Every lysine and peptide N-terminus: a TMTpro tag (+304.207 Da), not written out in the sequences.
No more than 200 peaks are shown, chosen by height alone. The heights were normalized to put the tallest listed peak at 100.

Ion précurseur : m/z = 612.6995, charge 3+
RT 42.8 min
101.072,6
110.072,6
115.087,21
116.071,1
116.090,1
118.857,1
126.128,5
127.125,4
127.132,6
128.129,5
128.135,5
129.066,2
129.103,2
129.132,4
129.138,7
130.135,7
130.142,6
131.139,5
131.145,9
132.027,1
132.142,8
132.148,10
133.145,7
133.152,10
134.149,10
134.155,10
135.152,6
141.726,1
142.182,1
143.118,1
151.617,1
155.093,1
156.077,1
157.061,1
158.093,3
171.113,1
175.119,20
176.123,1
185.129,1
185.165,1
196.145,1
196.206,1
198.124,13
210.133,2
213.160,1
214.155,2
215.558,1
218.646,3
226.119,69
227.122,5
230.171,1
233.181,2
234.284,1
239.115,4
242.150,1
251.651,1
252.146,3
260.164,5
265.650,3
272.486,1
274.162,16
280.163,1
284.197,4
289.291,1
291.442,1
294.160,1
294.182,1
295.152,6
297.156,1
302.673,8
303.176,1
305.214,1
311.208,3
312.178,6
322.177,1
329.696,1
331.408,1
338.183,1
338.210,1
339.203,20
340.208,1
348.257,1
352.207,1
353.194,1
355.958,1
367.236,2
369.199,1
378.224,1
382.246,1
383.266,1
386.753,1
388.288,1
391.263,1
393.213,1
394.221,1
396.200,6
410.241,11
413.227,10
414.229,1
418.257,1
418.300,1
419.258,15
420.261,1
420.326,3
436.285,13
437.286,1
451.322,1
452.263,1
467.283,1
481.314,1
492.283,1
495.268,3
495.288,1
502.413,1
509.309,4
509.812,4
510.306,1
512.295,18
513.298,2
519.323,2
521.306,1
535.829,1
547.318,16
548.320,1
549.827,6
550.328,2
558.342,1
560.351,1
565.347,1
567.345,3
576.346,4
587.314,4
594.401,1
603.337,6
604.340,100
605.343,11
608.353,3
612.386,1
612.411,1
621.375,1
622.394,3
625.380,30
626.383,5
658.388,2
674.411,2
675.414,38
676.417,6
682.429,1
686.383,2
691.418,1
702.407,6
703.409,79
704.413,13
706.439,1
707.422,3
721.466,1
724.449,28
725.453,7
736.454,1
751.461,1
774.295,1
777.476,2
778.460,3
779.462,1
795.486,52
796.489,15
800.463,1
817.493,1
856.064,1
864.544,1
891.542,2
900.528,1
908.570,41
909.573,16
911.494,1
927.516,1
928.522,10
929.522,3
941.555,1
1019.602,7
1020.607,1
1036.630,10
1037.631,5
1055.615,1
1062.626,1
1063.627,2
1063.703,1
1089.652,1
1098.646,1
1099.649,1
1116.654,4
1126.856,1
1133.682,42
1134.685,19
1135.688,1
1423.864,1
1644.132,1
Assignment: NQGVPQIAVLVTHR (firm, 99%)
Chemical formula: C75[13C]7H139N23[15N]2O22
Calculated mass: 1835.0702 Da
Precursor error: +3.5 ppm
Bond coverage: 13 of 13
Source protein: Collagen alpha-6(VI) chain (Col6a6, Q8C6K9)
Organism: Mus musculus
Order not fixed by the main ion series: none
Fragment ions: 101.072 immonium Q, 110.072 immonium H, 126.128 reporter ion, 127.125 reporter ion, 127.132 reporter ion, 128.129 reporter ion, 128.135 reporter ion, 129.132 reporter ion, 129.138 reporter ion, 130.135 reporter ion, 130.142 reporter ion, 131.139 reporter ion, 131.145 reporter ion, 132.142 reporter ion, 132.148 reporter ion, 133.145 reporter ion, 133.152 reporter ion, 134.149 reporter ion, 134.155 reporter ion, 135.152 reporter ion, 143.118 internal AV-CO, 158.093 y1-NH3, 171.113 internal AV, 175.119 y1, 176.123 y1 isotope, 185.129 internal IA, 185.165 internal VL-CO, 198.124 internal PQ-CO, 213.160 internal VL, 214.155 internal QI-CO, 226.119 internal PQ, 227.122 internal PQ isotope, 239.115 internal TH, 242.150 internal QI, 284.197 internal IAV, 295.152 y2-NH3, 305.214 intact tag, 312.178 y2, 338.183 internal VTH, 339.203 internal PQI, 340.208 internal PQI isotope, 383.266 internal AVLV, 391.263 a1, 396.200 y3-NH3, 410.241 internal PQIA, 413.227 y3, 414.229 y3 isotope, 419.258 b1, 420.261 b1 isotope, 495.268 y4-NH3, 509.309 internal PQIAV, 510.306 y9-NH3++, 512.295 y4, 513.298 y4 isotope, 519.323 a2, 547.318 b2, 548.320 b2 isotope, 558.342 y10-H2O++, 567.345 y10++, 576.346 a3, 587.314 b3-NH3, 604.340 b3, 605.343 b3 isotope, 608.353 y5-NH3, 622.394 internal PQIAVL, 625.380 y5, 626.383 y5 isotope, 675.414 a4, 676.417 a4 isotope, 686.383 b4-NH3, 703.409 b4, 704.413 b4 isotope, 706.439 y6-H2O, 707.422 y6-NH3, 724.449 y6, 725.453 y6 isotope, 777.476 y7-H2O, 778.460 y7-NH3, 779.462 y7-NH3 isotope, 795.486 y7, 796.489 y7 isotope, 800.463 b5, 891.542 y8-NH3, 900.528 a6, 908.570 y8, 909.573 y8 isotope, 911.494 b6-NH3, 928.522 b6, 929.522 b6 isotope, 1019.602 y9-NH3, 1020.607 y9-NH3 isotope, 1036.630 y9, 1037.631 y9 isotope, 1116.654 y10-NH3, 1133.682 y10, 1134.685 y10 isotope, 1135.688 y10 2nd isotope, 1423.864 b11

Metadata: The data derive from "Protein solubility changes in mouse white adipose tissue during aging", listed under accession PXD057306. The biological source of the sample is Mus musculus. Experimental condition: run type: fraction series; material: white adipose tissue; fraction: basic pH reverse phase fraction 40. Digested with trypsin. These are HCD spectra acquired on Q Exactive HF.